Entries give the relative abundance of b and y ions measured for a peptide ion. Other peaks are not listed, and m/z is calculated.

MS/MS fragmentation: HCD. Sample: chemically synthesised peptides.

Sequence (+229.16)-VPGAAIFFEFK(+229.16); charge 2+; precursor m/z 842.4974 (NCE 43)
	picco 329.239: 100 = b1
	picco 376.276: 28 = y1
	picco 426.291: 3 = b2
	picco 483.313: 4 = b3
	picco 523.344: 31 = y2
	picco 554.350: 9 = b4
	picco 625.387: 11 = b5
	picco 652.387: 14 = y3
	picco 738.471: 5 = b6
	picco 799.455: 13 = y4
	picco 885.540: 3 = b7
	picco 946.524: 14 = y5
	picco 1032.608: 1 = b8
	picco 1059.608: 3 = y6
	picco 1130.645: 2 = y7
	picco 1258.703: 1 = y9
	picco 1355.756: 7 = y10

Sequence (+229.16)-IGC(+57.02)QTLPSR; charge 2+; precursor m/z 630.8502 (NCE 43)
	picco 175.119: 100 = y1
	picco 262.151: 6 = y2
	picco 343.254: 35 = b1
	picco 359.204: 47 = y3
	picco 400.276: 25 = b2
	picco 472.288: 22 = y4
	picco 560.306: 40 = b3
	picco 573.336: 10 = y5
	picco 688.365: 43 = b4
	picco 701.394: 9 = y6
	picco 789.413: 54 = b5
	picco 861.425: 7 = y7
	picco 902.497: 17 = b6
	picco 918.446: 37 = y8
	picco 1086.582: 13 = b8

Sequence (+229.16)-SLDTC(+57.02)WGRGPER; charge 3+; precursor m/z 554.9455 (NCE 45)
	picco 175.119: 76 = y1
	picco 304.162: 3 = y2
	picco 307.672: 2 = y5^2+
	picco 317.202: 30 = b1
	picco 336.183: 2 = y6^2+
	picco 401.214: 12 = y3
	picco 429.222: 5 = y7^2+
	picco 430.286: 27 = b2
	picco 458.236: 40 = y4
	picco 509.238: 3 = y8^2+
	picco 545.313: 100 = b3
	picco 559.762: 24 = y9^2+
	picco 603.300: 2 = b8^2+
	picco 617.275: 4 = y10^2+
	picco 631.811: 1 = b9^2+
	picco 646.361: 21 = b4
	picco 671.358: 3 = y6
	picco 673.817: 2 = y11^2+
	picco 744.859: 3 = b11^2+
	picco 806.392: 13 = b5
	picco 992.471: 1 = b6
	picco 1049.492: 2 = b7

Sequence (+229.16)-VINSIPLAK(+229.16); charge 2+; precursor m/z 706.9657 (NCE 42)
	picco 329.239: 98 = b1
	picco 376.276: 48 = y1
	picco 442.323: 30 = b2
	picco 447.313: 36 = y2
	picco 556.366: 39 = b3
	picco 560.397: 8 = y3
	picco 643.398: 58 = b4
	picco 657.450: 100 = y4
	picco 756.482: 18 = b5
	picco 770.534: 5 = y5
	picco 853.534: 1 = b6
	picco 857.566: 3 = y6
	picco 966.619: 2 = b7
	picco 971.609: 4 = y7
	picco 1084.693: 3 = y8

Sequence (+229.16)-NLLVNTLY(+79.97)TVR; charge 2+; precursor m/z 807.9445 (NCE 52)
	picco 175.119: 49 = y1
	picco 274.187: 11 = y2
	picco 344.213: 100 = b1
	picco 375.235: 4 = y3
	picco 457.297: 56 = b2
	picco 570.381: 36 = b3
	picco 618.265: 1 = y4
	picco 669.450: 12 = b4
	picco 731.349: 1 = y5
	picco 783.493: 6 = b5
	picco 884.540: 1 = b6

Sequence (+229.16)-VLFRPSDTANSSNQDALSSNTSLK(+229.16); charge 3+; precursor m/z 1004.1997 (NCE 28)
	picco 329.239: 9 = b1
	picco 373.250: 8 = b4^2+
	picco 376.276: 25 = y1
	picco 442.323: 7 = b2
	picco 489.360: 15 = y2
	picco 522.806: 43 = b7^2+
	picco 539.819: 4 = y8^2+
	picco 576.392: 26 = y3
	picco 677.440: 20 = y4
	picco 745.492: 5 = b4
	picco 791.482: 18 = y5
	picco 809.923: 13 = b13^2+
	picco 873.952: 29 = b14^2+
	picco 878.514: 35 = y6
	picco 931.466: 100 = b15^2+
	picco 965.547: 63 = y7
	picco 966.984: 53 = b16^2+
	picco 1023.526: 58 = b17^2+
	picco 1044.604: 5 = b7
	picco 1067.042: 25 = b18^2+
	picco 1078.631: 16 = y8
	picco 1110.558: 9 = b19^2+
	picco 1149.668: 34 = y9
	picco 1167.580: 14 = b20^2+
	picco 1218.104: 6 = b21^2+
	picco 1261.620: 5 = b22^2+
	picco 1264.695: 11 = y10
	picco 1285.138: 5 = y22^2+
	picco 1318.162: 5 = b23^2+
	picco 1341.680: 8 = y23^2+

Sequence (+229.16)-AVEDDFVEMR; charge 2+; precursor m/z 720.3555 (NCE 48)
	picco 175.119: 80 = y1
	picco 301.207: 64 = b1
	picco 306.159: 88 = y2
	picco 400.276: 26 = b2
	picco 435.202: 6 = y3
	picco 529.318: 15 = b3
	picco 534.270: 5 = y4
	picco 644.345: 28 = b4
	picco 681.339: 35 = y5
	picco 759.372: 100 = b5
	picco 796.366: 14 = y6
	picco 906.441: 16 = b6
	picco 911.393: 3 = y7
	picco 1005.509: 1 = b7
	picco 1040.435: 2 = y8

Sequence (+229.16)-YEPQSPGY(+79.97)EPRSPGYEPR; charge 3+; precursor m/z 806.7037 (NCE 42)
	picco 175.119: 29 = y1
	picco 272.172: 100 = y2
	picco 393.234: 24 = b1
	picco 401.214: 2 = y3
	picco 522.276: 50 = b2
	picco 529.773: 19 = y9^2+
	picco 564.278: 2 = y4
	picco 619.329: 4 = b3
	picco 621.299: 4 = y5
	picco 718.352: 17 = y6
	picco 747.387: 10 = b4
	picco 792.846: 3 = y13^2+
	picco 805.384: 12 = y7
	picco 807.364: 7 = b11^2+
	picco 834.419: 8 = b5
	picco 836.362: 2 = y14^2+
	picco 948.917: 3 = y16^2+
	picco 988.494: 2 = b7
	picco 1058.538: 2 = y9
	picco 1231.523: 1 = b8

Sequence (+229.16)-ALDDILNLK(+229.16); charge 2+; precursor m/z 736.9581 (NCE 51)
	picco 301.207: 49 = b1
	picco 376.276: 18 = y1
	picco 414.291: 13 = b2
	picco 415.289: 3 = y5^2+
	picco 489.360: 8 = y2
	picco 529.318: 32 = b3
	picco 530.316: 7 = y7^2+
	picco 603.403: 5 = y3
	picco 644.345: 100 = b4
	picco 716.487: 2 = y4
	picco 757.429: 9 = b5
	picco 870.513: 2 = b6

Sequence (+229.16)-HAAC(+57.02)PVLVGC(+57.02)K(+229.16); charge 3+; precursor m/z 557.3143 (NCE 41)
	picco 219.637: 2 = b2^2+
	picco 255.155: 8 = b3^2+
	picco 335.171: 51 = b4^2+
	picco 367.229: 16 = b1
	picco 376.276: 51 = y1
	picco 383.697: 8 = b5^2+
	picco 433.231: 9 = b6^2+
	picco 438.266: 27 = b2
	picco 509.303: 57 = b3
	picco 536.306: 27 = y2
	picco 593.328: 99 = y3
	picco 669.334: 100 = b4
	picco 692.396: 54 = y4
	picco 805.480: 26 = y5
	picco 865.455: 16 = b6
	picco 978.539: 4 = b7

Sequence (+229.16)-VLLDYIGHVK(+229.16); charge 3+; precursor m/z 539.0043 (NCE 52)
	picco 306.705: 6 = y3^2+
	picco 329.239: 70 = b1
	picco 335.216: 2 = y4^2+
	picco 376.276: 71 = y1
	picco 442.323: 57 = b2
	picco 475.344: 52 = y2
	picco 555.407: 20 = b3
	picco 612.403: 4 = y3
	picco 669.424: 13 = y4
	picco 670.434: 100 = b4
	picco 833.497: 7 = b5
	picco 1003.603: 1 = b7

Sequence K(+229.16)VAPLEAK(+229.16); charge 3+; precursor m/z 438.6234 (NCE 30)
	picco 229.170: 3 = b2^2+
	picco 264.689: 2 = b3^2+
	picco 313.215: 8 = b4^2+
	picco 345.223: 2 = y4^2+
	picco 376.276: 54 = y1
	picco 393.750: 20 = y5^2+
	picco 429.268: 3 = y6^2+
	picco 434.279: 3 = b6^2+
	picco 447.313: 54 = y2
	picco 457.334: 43 = b2
	picco 528.371: 100 = b3
	picco 576.355: 73 = y3
	picco 689.440: 26 = y4
	picco 738.508: 4 = b5
	picco 786.492: 11 = y5

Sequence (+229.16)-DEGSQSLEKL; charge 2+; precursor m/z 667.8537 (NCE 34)
	picco 132.102: 7 = y1
	picco 260.197: 60 = y2
	picco 345.197: 63 = b1
	picco 389.239: 10 = y3
	picco 474.240: 17 = b2
	picco 531.261: 20 = b3
	picco 602.306: 17 = b9^2+
	picco 618.293: 20 = b4
	picco 746.352: 47 = b5
	picco 833.384: 100 = b6
	picco 946.468: 53 = b7
	picco 990.510: 10 = y9
	picco 1075.510: 87 = b8

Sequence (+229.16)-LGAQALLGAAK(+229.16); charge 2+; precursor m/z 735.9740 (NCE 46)
	picco 343.254: 46 = b1
	picco 376.276: 42 = y1
	picco 400.276: 59 = b2
	picco 401.273: 4 = y6^2+
	picco 447.313: 26 = y2
	picco 471.313: 60 = b3
	picco 518.350: 13 = y3
	picco 575.371: 36 = y4
	picco 599.371: 100 = b4
	picco 670.409: 80 = b5
	picco 688.456: 23 = y5
	picco 783.493: 37 = b6
	picco 801.540: 9 = y6
	picco 872.577: 5 = y7
	picco 896.577: 10 = b7
	picco 953.598: 12 = b8
	picco 1024.635: 4 = b9